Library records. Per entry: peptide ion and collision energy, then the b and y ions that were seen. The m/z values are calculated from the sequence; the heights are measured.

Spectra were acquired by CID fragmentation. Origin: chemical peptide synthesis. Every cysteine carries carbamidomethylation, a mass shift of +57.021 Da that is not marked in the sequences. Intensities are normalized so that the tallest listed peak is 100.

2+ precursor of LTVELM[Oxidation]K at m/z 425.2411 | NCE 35
147.113,1 "y1"
215.139,31 "b2"
294.148,2 "y2"
314.207,1 "b3"
318.175,5 "y5++"
368.699,2 "y6++"
407.232,7 "y3"
443.250,2 "b4"
536.275,18 "y4"
556.334,1 "b5"
635.343,100 "y5"
703.370,2 "b6"
736.391,14 "y6"

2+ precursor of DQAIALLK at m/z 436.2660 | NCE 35
147.113,3 "y1"
222.663,1 "y4++"
244.093,36 "b2"
260.197,5 "y2"
279.205,1 "y5++"
314.723,1 "y6++"
315.130,15 "b3"
373.281,3 "y3"
378.753,1 "y7++"
428.214,33 "b4"
444.318,20 "y4"
499.251,5 "b5"
557.402,23 "y5"
612.335,3 "b6"
628.439,100 "y6"
725.419,4 "b7"
756.498,1 "y7"

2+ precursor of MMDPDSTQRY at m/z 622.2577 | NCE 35
182.081,1 "y1"
263.088,16 "b2"
338.182,5 "y2"
378.115,43 "b3"
385.177,1 "y6++"
433.704,18 "y7++"
466.241,7 "y3"
475.168,1 "b4"
491.217,38 "y8++"
531.721,34 "b9++"
556.737,5 "y9++"
567.289,7 "y4"
590.195,8 "b5"
654.321,12 "y5"
677.227,3 "b6"
769.348,5 "y6"
778.275,3 "b7"
866.400,100 "y7"
906.333,3 "b8"
981.427,63 "y8"
1062.434,2 "b9"
1112.468,5 "y9"